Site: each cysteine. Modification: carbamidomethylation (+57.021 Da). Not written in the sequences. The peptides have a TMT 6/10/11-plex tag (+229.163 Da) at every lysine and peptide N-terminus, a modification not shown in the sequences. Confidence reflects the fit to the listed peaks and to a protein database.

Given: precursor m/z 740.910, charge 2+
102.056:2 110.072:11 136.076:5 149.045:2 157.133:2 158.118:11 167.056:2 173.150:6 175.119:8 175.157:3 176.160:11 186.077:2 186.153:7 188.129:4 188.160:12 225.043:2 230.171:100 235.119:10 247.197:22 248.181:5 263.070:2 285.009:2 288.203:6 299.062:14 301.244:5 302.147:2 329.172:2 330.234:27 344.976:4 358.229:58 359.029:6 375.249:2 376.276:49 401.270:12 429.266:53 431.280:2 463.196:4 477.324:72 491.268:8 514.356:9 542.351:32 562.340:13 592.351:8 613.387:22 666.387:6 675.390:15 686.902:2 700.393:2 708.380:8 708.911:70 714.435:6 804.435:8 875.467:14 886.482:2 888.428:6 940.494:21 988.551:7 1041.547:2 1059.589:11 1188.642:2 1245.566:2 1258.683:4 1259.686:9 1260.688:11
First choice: QALAEM(ox)DTK (99%)
Modified residues: oxidation on M6; Molecular formula: C57[13C]8H111N13[15N]2O21S; Intensity explained: 70%; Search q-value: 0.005; Protein's organism: Mus musculus; Neutral mass: 1479.805 Da; Order not fixed by the main ion series: E5-M6
Identified fragments: 102.06 (imm E) | 230.17 (cleaved tag) | 263.07 (M(ox)D internal) | 330.23 (a1) | 358.23 (b1) | 376.28 (y1) | 401.27 (a2) | 429.27 (b2) | 477.32 (y2) | 514.36 (a3) | 542.35 (b3) | 592.35 (y3) | 613.39 (b4) | 675.39 (y4-CH4SO) | 708.91 (prec-CH4SO^2) | 804.44 (y5-CH4SO) | 875.47 (y6-CH4SO) | 940.49 (b7-CH4SO) | 988.55 (y7-CH4SO) | 1041.55 (b8-CH4SO) | 1059.59 (y8-CH4SO)

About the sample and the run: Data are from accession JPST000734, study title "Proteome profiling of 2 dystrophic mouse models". Sample from Mus musculus. Sample details: strain: C57BL/6 background; material: tibialis anterior muscle; health: mixed: healthy and Duchenne muscular dystrophy models; time: 80 weeks of age; multiplexed genotypes: wild type, mdx, mdx52 (3 mice each); fraction: IEF fraction 45. Proteolysis was carried out with trypsin. Instrument: Q Exactive (fragmentation by HCD).